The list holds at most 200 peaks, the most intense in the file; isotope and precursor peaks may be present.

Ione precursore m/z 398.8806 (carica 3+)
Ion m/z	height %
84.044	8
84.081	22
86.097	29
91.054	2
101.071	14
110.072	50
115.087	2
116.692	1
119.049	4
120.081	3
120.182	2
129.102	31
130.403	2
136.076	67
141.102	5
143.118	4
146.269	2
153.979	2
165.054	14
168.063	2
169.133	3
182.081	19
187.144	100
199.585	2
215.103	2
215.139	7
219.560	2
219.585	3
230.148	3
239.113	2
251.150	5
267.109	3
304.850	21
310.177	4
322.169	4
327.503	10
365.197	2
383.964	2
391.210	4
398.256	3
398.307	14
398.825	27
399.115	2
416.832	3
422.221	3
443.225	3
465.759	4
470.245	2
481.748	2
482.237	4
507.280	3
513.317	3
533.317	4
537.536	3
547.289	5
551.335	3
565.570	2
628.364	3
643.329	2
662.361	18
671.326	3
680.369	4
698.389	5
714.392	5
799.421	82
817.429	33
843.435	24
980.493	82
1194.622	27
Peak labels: imm E-H2O at 84.044, imm K-NH3 at 84.081, imm L/I at 86.097, imm H at 110.072, imm F at 120.081, imm Y at 136.076, y1 at 182.081, a2 at 187.144, b2 at 215.139, int TK at 230.148, int HE-CO at 239.113, int LH at 251.150, int HE at 267.109, y2 at 310.177, y7 3+ at 327.503, y8 3+ at 365.197, y6 2+ at 422.221, y7-H2O 2+ at 481.748, y7-NH3 2+ at 482.237, b8 2+ at 507.280, int RFTK at 533.317, y8 2+ at 547.289, y5 at 714.392, y6 at 843.435, y7 at 980.493, precursor at 1194.622
Call: TLHERFTKY (prob. 0.99)
Chemical formula: C55H83N15O15; Monoisotopic mass: 1193.6193 Da; Error: +0.6 ppm; Intensity explained: 59%; Protein: Thyroid hormone receptor-associated protein 3 (THRAP3, Q9Y2W1); Taxon: Homo sapiens; Observed mass: 1193.620 Da; Stretches of unproven order: R5-T7

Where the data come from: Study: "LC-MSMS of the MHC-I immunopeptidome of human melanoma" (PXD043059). Derived from Homo sapiens. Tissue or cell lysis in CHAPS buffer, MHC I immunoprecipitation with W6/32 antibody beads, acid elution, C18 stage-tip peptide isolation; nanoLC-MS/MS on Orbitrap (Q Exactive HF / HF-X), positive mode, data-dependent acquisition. Recorded for this sample: extract: MHC class I immunoprecipitated peptides. Digestion enzyme: none used.